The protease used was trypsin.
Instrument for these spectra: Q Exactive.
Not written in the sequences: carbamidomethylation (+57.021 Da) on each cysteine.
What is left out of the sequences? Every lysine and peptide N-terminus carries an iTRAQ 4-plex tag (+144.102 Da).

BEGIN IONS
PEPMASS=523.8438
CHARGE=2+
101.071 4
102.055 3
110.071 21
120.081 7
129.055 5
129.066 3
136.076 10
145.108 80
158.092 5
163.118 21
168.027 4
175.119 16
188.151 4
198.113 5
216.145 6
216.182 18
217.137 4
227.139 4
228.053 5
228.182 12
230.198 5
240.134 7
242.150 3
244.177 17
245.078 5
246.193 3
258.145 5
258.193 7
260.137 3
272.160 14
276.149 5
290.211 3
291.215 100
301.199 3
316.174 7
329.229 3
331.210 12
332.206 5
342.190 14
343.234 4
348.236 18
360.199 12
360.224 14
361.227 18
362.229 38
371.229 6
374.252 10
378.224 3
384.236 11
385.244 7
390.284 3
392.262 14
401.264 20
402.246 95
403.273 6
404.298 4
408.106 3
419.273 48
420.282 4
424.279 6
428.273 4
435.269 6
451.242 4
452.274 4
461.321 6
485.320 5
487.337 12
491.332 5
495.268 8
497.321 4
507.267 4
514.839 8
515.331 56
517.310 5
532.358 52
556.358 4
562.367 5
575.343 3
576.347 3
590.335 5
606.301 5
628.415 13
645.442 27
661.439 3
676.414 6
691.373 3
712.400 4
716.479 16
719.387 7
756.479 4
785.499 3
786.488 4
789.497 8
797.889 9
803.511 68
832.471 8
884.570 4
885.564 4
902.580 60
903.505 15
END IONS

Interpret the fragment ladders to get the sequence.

The precursor at m/z 523.8438 with charge 2+ has a neutral mass of 1045.673 Da.

We read the y series from the C-terminus, starting from water plus a proton (19.018):
y1 291.215: +272.197 = K(+144.10)
y2 419.273: +128.058 = Q
y3 532.358: +113.085 = L/I
y4 645.442: +113.084 = L/I
y5 716.479: +71.037 = A
y6 803.511: +87.032 = S
End of the y ladder to MH+: 243.17 = V with the terminal +144.10

Reading the b ions from the N-terminus, with a proton (1.007) as the start:
b1 244.177: +243.170 = V with the terminal +144.10
b2 331.210: +87.033 = S
b3 402.246: +71.036 = A
b4 515.331: +113.085 = L/I
b5 628.415: +113.084 = L/I
b6 756.479: +128.064 = Q
Difference between MH+ less water and the last b ion: 272.19 = K(+144.10)

Spectrum assigned to VSALIQK (calc. 1045.674 Da). Caveat: nothing in these steps tells L from I.

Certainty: 0.99
Interpreted peaks: 291.215 y1 | 402.246 b3 | 145.108 cleaved tag | 803.511 y6 | 515.331 b4 | 532.358 y3 | 419.273 y2 | 645.442 y4 | 401.264 y2-H2O | 216.182 a1 | 244.177 b1 | 716.479 y5 | 272.160 int(SAL) | 628.415 b5 | 487.337 a4 | 331.210 b2 | 384.236 b3-H2O | 374.252 a3 | 514.839 parent-H2O++ | 385.244 int(SALI) | 786.488 y6-NH3 | 497.321 b4-H2O | 101.071 imm Q | 756.479 b6 | 785.499 y6-H2O | 242.150 int(IQ)